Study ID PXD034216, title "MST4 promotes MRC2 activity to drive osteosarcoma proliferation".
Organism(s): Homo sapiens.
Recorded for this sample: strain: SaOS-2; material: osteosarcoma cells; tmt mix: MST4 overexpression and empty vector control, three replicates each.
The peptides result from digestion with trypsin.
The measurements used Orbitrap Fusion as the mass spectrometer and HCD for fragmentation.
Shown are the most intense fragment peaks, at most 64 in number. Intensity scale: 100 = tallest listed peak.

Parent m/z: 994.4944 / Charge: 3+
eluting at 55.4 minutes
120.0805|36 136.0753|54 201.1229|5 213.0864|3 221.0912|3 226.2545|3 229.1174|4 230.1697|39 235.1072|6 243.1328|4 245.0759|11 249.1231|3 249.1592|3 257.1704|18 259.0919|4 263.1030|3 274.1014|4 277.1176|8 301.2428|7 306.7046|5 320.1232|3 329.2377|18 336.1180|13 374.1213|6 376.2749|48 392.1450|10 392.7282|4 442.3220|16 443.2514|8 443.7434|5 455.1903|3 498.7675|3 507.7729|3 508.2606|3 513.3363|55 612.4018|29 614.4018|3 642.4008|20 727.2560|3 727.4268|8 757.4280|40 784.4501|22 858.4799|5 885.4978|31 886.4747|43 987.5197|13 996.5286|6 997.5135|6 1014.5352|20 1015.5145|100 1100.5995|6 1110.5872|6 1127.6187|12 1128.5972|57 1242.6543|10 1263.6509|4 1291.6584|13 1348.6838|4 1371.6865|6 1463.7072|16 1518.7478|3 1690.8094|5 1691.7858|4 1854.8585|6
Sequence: [+229.1629]-VLAEDEELYGDFEDLETGDVHK[+229.1629]
Chance of being right: 0.99
Elemental formula: C126[13C]8H203N27[15N]2O47
Calculated mass: 2980.4595 Da
Precursor mass error: +0.6 ppm
Backbone bonds with an ion: 20 of 21
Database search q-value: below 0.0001
Peak annotations:
imm. F 120.08
imm. Y 136.08
internal DL-CO 201.12
internal YG 221.09
internal DL 229.12
whole tag 230.17
internal DF-CO 235.11
internal EL 243.13
internal ED 245.08
internal FE-CO 249.12
y2²⁺ 257.17
internal EE 259.09
internal DF 263.10
internal TGD 274.10
internal FE 277.12
a1 301.24
y3²⁺ 306.70
internal GDF 320.12
b1 329.24
internal YGD 336.12
internal EDE 374.12
y1 376.27
internal DFE 392.15
y5²⁺ 392.73
b2 442.32
y6²⁺ 443.25
y7-H2O²⁺ 498.77
y7²⁺ 507.77
y2 513.34
y3 612.40
a4 614.40
b4 642.40
y4 727.43
b5 757.43
y5 784.45
a6 858.48
y6 885.50
b6 886.47
a7 987.52
y7-H2O 996.53
y7 1014.54
b7 1015.51
a8 1100.60
b8-H2O 1110.59
y8 1127.62
b8 1128.60
y9 1242.65
b9 1291.66
b10 1348.68
y10 1371.69
b11 1463.71
y11 1518.75
y13 1690.81
b14 1854.86